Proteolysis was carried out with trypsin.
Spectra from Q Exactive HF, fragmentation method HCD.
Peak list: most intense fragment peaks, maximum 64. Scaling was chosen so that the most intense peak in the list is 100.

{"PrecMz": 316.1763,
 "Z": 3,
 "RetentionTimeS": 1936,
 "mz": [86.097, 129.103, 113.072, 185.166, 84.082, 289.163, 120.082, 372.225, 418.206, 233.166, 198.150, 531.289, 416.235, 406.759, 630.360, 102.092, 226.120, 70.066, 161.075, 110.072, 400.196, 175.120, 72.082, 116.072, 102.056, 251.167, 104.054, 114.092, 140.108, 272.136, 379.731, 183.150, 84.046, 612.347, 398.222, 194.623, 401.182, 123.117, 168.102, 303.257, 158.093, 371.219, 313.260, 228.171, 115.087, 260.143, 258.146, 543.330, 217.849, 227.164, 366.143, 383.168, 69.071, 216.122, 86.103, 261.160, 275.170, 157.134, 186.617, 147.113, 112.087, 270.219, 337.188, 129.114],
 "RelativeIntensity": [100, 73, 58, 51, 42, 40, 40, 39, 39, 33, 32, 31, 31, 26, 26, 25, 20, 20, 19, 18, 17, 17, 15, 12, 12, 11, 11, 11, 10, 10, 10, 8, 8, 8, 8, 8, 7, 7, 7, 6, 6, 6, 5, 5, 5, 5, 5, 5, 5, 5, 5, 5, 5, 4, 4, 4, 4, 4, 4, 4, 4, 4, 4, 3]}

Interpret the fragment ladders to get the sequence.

The precursor sits at m/z 316.1763 with charge 3+, so the neutral mass is 945.507 Da.

y ions read from the C-terminal end; the starting point is water plus a proton (19.018):
y1 175.120: +156.102 = R
y2 289.163: +114.043 = N
y3 418.206: +129.043 = E
y4 531.289: +113.083 = L/I
y5 630.360: +99.071 = V
From the end of the y ladder to the whole peptide (MH+): 316.15 = a gap, not read here

Putting the steps together: <316.15>VLENR. This is not a full sequence. Mass does not tell L from I, so L stands for either.

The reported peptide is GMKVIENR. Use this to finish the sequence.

316.15: GMK, 316.157 by calculation
Peptide mass: 945.507 Da (calculated).

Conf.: high
Labelled peaks:
  72.082 V immonium
  84.046 E-H2O immonium
  84.082 K-NH3 immonium
  86.097 L/I immonium
  102.056 E immonium
  104.054 M immonium
  112.087 R-NH3 immonium
  129.114 R immonium
  158.093 y1-NH3
  161.075 a2
  175.120 y1
  272.136 y2-NH3
  289.163 y2
  371.219 y6-NH3^2
  379.731 y6^2
  398.222 b4-H2O
  400.196 y3-H2O
  401.182 y3-NH3
  416.235 b4
  418.206 y3
  531.289 y4
  612.347 y5-H2O
  630.360 y5